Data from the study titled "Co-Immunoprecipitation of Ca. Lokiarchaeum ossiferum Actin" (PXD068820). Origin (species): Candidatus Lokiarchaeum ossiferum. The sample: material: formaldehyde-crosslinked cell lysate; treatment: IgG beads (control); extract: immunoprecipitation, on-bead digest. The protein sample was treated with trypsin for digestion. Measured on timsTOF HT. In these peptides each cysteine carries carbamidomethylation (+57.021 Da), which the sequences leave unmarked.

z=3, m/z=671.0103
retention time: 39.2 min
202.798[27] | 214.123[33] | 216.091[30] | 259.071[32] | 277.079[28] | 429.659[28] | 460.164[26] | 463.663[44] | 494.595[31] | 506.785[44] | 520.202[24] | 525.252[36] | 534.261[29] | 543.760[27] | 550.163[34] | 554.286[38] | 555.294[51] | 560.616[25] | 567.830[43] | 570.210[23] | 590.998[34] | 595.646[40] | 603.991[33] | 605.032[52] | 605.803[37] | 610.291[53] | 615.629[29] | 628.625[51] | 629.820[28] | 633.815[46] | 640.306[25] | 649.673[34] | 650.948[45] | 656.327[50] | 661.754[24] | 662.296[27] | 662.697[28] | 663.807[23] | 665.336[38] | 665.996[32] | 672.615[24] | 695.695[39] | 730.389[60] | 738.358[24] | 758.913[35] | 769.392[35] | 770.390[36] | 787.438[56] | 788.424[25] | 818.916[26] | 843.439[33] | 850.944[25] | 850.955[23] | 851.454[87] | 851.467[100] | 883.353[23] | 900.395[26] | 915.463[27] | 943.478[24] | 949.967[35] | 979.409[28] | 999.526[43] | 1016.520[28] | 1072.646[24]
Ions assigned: 788.42 (y7), 730.39 (y13²⁺), 850.96 (y15²⁺), 883.35 (b7), 770.39 (y7-H2O), 506.79 (y9-NH3²⁺), 915.46 (y16-H2O²⁺), 649.67 (p-CH4SO³⁺), 665.34 (p-NH3³⁺)
Assignment: YM[Oxidation]QISDEVKIENVEVAK
Confidence: strong
Elemental formula: C87H143N21O31S
Calculated monoisotopic mass: 2009.9980 Da
Mass error: +5.5 ppm
Matched intensity: 14%
Backbone bonds with an ion: 4 of 16
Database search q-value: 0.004
Organism: Candidatus Lokiarchaeum
Neutral mass: 2010.009 Da
Stretches of unproven order: Y1-M2, Q3-I4, S5-E7, V8-I10, E11-K17